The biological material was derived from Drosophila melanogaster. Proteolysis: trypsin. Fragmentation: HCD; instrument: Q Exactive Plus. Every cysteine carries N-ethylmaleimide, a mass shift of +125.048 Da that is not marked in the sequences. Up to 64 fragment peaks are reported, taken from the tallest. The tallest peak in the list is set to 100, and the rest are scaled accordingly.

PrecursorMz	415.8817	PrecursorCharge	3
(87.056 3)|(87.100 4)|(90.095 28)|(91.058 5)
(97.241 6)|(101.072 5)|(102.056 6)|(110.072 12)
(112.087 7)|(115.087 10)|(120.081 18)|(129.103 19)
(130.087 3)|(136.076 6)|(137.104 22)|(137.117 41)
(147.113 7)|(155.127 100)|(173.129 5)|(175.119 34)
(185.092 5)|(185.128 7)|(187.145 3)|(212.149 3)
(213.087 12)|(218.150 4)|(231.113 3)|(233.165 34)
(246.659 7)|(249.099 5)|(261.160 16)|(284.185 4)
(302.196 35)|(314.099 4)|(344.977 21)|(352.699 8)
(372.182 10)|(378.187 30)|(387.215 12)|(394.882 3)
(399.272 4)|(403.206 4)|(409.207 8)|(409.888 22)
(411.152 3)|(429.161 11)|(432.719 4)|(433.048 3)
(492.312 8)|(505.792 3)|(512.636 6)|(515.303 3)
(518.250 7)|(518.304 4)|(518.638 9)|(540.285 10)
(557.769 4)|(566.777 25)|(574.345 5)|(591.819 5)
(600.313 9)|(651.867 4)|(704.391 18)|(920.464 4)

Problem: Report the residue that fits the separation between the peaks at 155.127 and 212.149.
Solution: Gap: 57.022 | Match: glycine (G) | Residue mass: 57.021

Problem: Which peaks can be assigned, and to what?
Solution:
| m/z | ion |
|---|---|
| 155.127 | y1 |
| 212.149 | y2 |
| 218.150 | y4^2 |
| 492.312 | y5 |
| 246.659 | y5^2 |
| 704.391 | y7 |
| 352.699 | y7^2 |
| 920.464 | y9 |
| 518.250 | y10^2 |
| 566.777 | y11^2 |
| 378.187 | y11^3 |
| 137.117 | y1-H2O |
| 557.769 | y11-H2O^2 |
| 429.161 | PDSE internal |
| 102.056 | immonium E |

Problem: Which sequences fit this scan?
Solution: IPDSEPDGSK(+8)GK(+8) (confident)